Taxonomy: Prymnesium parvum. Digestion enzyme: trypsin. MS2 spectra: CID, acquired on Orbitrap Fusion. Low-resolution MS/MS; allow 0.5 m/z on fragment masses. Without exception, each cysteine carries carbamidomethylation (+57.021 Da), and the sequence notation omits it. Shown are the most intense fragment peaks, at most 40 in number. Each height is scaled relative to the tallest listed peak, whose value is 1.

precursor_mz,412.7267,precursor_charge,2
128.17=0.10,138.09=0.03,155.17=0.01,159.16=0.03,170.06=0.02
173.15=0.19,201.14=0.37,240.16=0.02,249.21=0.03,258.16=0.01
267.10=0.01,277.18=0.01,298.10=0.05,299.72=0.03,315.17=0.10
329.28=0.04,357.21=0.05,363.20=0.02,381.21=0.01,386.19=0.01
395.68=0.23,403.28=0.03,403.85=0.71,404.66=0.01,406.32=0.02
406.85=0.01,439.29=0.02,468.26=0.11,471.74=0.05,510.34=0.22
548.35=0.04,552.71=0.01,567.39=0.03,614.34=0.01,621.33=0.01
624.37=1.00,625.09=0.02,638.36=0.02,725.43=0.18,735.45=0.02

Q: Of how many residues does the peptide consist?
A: Residues: 8.

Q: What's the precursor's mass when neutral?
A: With 1.00728 as the proton mass, (m/z − 1.00728) × 2 = 823.439 Da.

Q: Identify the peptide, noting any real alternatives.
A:
* VTGVSFSK (0.99)

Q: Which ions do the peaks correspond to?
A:
* 624.37 = y6
* 403.85 = precursor-H2O(2+)
* 201.14 = b2
* 173.15 = a2
* 725.43 = y7
* 468.26 = y4
* 357.21 = b4
* 329.28 = a4
* 567.39 = y5
* 381.21 = y3

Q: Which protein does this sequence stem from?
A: Coronin (AB1Y20_001373, A0AB34KBU8), residues 293 to 300.

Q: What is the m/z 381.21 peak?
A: It is y3 at m/z 381.21: the last 3 residues (FSK), charge 1+.

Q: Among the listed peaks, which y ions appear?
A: y3, y4, y5, y6 and y7.

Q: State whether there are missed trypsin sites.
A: Missed cleavages: none.